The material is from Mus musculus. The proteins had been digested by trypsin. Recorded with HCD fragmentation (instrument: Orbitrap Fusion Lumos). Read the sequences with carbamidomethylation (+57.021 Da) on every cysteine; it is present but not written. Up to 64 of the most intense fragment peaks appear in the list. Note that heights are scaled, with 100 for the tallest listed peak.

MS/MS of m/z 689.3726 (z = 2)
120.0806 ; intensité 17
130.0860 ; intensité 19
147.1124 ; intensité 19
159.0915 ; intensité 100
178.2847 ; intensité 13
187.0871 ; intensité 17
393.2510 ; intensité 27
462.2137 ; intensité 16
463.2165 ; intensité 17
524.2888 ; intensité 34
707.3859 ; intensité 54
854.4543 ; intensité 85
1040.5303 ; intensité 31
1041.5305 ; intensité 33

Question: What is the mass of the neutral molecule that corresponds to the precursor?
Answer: 1376.731 Da, calculated as (m/z − 1.00728) × 2.

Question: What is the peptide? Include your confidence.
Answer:
- (pyro)-QIIWFWQFVK | 99%

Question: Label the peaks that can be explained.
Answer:
159.09,immonium W
854.45,y(6)
707.39,y(5)
524.29,b(4)
1041.53,y(7) isotope
1040.53,y(7)
393.25,y(3)
147.11,y(1)
130.09,y(1)-NH3
120.08,immonium F
462.21,internal FWQ

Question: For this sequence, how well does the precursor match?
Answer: The calculated m/z equals 689.3713; accordingly, the error equals +1.8 ppm.